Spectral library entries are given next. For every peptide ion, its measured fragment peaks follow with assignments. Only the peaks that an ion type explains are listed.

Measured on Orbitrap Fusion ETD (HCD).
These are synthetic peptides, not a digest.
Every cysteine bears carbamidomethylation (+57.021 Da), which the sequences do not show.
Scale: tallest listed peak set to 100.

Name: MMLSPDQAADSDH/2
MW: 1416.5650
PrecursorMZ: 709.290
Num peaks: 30
104.05 11 M immonium
110.07 5 H immonium
156.08 9 y_1
173.13 2 LS-CO internal
201.12 12 LS internal
213.09 5 PD internal
235.09 53 a_2
263.09 72 b_2
314.15 5 MLS-H2O internal
332.16 8 MLS internal
341.15 8 PDQ internal
358.13 5 y_3
376.17 22 b_3
445.19 3 b_4-H2O
463.20 13 b_4
473.16 13 y_4
478.19 44 y_9++
521.71 16 y_10++
544.20 15 y_5
598.25 7 PDQAAD internal
615.23 15 y_6
726.27 10 y_7-NH3
743.29 9 y_7
858.32 12 y_8
937.36 9 y_9-H2O
955.37 100 y_9
1024.39 5 y_10-H2O
1042.40 55 y_10
1137.49 2 y_11-H2O
1155.49 27 y_11
Estimated probability: 0.99